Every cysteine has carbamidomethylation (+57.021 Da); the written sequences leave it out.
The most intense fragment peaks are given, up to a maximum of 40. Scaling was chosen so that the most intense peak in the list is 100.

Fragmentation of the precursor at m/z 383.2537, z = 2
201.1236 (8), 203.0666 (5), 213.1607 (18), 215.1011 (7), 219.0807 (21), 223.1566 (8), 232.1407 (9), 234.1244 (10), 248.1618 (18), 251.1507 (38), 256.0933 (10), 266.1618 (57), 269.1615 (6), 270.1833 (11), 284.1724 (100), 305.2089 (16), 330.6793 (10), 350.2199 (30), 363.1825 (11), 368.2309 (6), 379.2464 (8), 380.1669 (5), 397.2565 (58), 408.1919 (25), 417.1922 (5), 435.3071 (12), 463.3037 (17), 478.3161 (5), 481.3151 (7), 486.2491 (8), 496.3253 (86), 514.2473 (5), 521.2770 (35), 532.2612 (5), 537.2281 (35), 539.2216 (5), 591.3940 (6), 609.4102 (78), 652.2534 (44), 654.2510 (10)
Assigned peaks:
mz,ion
213.1607,int(VI)
223.1566,int(IH-28)
251.1507,int(IH)
266.1618,y2-18
270.1833,b3
284.1724,y2
305.2089,y5(2+)
350.2199,int(VIH)
379.2464,y3-18
397.2565,y3
463.3037,int(IVIH)
478.3161,y4-18
496.3253,y4
609.4102,y5
Best candidate: GVIVIHK
Conf.: 95%
Modified residues: none; Chemical formula: C36H64N10O8; Bonds covered: 4 of 6; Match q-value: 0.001; Organism: Galleria mellonella; Stretches of unproven order: G1-V2, H6-K7

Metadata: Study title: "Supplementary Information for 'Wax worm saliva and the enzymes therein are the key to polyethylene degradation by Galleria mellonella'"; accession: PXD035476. Species of origin: Galleria mellonella. Sample details: material: saliva; time: larva; medium: beeswax. Cleavage enzyme: trypsin. Source instrument: Q Exactive HF.